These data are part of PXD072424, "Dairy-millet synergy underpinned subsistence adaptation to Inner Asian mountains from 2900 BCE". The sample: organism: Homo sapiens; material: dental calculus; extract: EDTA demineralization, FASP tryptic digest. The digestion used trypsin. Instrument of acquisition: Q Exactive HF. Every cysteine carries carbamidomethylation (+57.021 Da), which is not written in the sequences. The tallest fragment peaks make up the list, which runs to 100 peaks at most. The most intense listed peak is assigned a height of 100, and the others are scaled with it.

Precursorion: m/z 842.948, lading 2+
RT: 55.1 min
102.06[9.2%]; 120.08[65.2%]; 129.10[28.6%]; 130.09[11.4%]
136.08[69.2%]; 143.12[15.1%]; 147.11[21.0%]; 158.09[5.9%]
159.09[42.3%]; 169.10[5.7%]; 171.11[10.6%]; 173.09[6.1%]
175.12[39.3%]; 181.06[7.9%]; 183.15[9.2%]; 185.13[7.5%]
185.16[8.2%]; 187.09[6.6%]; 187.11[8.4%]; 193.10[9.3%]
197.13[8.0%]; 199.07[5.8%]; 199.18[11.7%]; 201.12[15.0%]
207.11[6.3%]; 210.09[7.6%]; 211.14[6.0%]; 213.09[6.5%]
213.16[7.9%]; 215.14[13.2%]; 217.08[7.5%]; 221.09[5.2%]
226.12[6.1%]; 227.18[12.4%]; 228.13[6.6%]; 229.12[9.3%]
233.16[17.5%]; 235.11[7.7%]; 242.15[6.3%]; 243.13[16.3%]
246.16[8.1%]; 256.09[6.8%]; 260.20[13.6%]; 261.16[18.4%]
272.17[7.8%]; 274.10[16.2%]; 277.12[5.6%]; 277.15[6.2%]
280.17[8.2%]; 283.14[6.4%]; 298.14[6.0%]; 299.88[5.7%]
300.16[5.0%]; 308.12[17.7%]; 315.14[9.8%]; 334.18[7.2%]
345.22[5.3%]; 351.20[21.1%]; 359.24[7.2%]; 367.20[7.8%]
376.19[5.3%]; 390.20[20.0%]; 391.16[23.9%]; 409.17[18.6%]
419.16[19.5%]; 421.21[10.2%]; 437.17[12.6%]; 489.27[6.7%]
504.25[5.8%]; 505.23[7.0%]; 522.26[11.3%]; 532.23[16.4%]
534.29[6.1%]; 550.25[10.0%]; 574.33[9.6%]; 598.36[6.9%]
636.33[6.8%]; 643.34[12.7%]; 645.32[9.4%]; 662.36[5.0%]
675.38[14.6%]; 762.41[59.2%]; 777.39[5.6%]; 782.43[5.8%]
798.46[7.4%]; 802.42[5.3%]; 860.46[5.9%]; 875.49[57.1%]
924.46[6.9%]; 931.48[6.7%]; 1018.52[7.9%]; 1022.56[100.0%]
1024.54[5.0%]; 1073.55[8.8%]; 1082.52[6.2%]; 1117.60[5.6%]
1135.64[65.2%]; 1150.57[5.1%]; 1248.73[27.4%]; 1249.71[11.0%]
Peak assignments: 175.12 is y1; 246.16 is y2; 359.24 is y3; 574.33 is y5; 675.38 is y6; 762.41 is y7; 875.49 is y8; 1022.56 is y9; 1135.64 is y10; 1248.73 is y11; 217.08 is b2; 274.10 is b3; 437.17 is b4; 550.25 is b5; 158.09 is y1-NH3; 199.07 is b2-H2O; 256.09 is b3-H2O; 419.16 is b4-H2O; 532.23 is b5-H2O; 645.32 is b6-H2O; 102.06 is a1; 409.17 is a4; 522.26 is a5; 185.13 is int(IA); 193.10 is int(GY-CO); 199.18 is int(LL-CO); 201.12 is int(LS); 221.09 is int(GY); 227.18 is int(LL); 233.16 is int(LF-CO); 242.15 is int(QI); 261.16 is int(LF); 277.15 is int(YL); 308.12 is int(SGY); 334.18 is int(GYL); 421.21 is int(SGYL); 120.08 is imm F; 136.08 is imm Y
Shortlist: {"ESGYLLFLSTSQIAR": "99%"}
Molecular formula: C76H121N19O24
Calculated monoisotopic mass: 1683.8832 Da
Cleavages seen: 12 of 14
Observed mass: 1683.881 Da
Termini: one end was not made by the enzyme
Residues whose order the peaks leave open: E1-S2, S11-Q12